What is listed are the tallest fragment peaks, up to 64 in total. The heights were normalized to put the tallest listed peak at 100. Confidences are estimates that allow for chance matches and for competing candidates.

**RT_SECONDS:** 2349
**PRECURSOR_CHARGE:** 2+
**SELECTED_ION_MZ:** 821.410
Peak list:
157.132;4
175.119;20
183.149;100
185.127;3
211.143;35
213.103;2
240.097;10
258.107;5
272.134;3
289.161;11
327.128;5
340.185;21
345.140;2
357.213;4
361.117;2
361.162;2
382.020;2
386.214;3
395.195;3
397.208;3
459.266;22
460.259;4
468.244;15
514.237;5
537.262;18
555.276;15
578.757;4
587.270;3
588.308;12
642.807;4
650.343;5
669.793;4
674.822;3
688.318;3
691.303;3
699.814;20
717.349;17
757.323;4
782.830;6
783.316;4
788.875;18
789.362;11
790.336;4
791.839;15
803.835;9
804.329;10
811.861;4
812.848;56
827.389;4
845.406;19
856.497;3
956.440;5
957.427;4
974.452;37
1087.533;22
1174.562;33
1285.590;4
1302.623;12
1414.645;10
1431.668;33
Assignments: 175.119 y1; 183.149 a2; 211.143 b2; 240.097 internal EQ-H2O; 258.107 internal EQ; 272.134 y2-NH3; 289.161 y2; 327.128 internal EQS-H2O; 340.185 b3; 345.140 internal EQS; 459.266 y4; 468.244 b4; 537.262 b5-H2O; 555.276 b5; 588.308 y5; 642.807 y11-H2O^2+; 650.343 b6-H2O; 717.349 y6; 845.406 y7; 956.440 y8-H2O; 957.427 y8-NH3; 974.452 y8; 1087.533 y9; 1174.562 y10; 1285.590 y11-NH3; 1302.623 y11; 1414.645 y12-NH3; 1431.668 y12
First choice: (+26.02)-AIEQSIEQEEGLNR (good, 85%)
Mods: an acetaldehyde adduct on the N-terminus | Bond coverage: 11 of 13 | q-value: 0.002 | Protein match: Syntaxin-1B (Stx1b, P61264) | Position in protein: 94-107 | Residues the ladder does not order: A1-I2, G11-L12

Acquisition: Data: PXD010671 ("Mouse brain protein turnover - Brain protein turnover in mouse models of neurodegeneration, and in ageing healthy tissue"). Source organism: Mus musculus. Experimental condition: medium: heavy lysine (13C6-lysine) diet. Protease for the digest: trypsin. Which instrument and fragmentation? Q Exactive and HCD.